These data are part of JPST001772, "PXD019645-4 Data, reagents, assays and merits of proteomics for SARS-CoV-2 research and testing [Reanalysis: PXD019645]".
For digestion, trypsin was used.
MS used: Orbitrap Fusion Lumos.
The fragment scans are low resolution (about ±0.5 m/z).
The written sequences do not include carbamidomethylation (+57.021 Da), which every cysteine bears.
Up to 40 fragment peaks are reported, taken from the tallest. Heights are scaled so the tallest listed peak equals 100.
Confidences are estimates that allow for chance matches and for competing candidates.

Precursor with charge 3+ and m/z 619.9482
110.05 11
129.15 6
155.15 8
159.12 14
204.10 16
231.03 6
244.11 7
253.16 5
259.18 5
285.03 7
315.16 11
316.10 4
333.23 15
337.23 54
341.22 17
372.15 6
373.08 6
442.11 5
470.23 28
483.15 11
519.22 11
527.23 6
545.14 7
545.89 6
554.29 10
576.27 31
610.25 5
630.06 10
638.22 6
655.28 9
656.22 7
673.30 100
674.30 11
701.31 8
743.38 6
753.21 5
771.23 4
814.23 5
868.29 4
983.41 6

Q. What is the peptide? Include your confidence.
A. EEIFHDDDAIPGWEGK (99%)

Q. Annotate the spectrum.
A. 204.10 = y2, 333.23 = y3, 576.27 = y5, 673.30 = y6, 337.23 = y6++, 259.18 = b2, 372.15 = b3, 771.23 = b6, 129.15 = y1-H2O, 315.16 = y3-H2O, 655.28 = y6-H2O, 638.22 = b5-H2O, 753.21 = b6-H2O, 868.29 = b7-H2O, 983.41 = b8-H2O, 231.03 = a2, 519.22 = y4 or b4, 110.05 = immonium H, 159.12 = immonium W, 674.30 = y6 isotope

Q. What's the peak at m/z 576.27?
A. The ion at m/z 576.27 is y5, corresponding to the last 5 residues (GWEGK), charge 1+.

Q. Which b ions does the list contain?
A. b2, b3 and b6.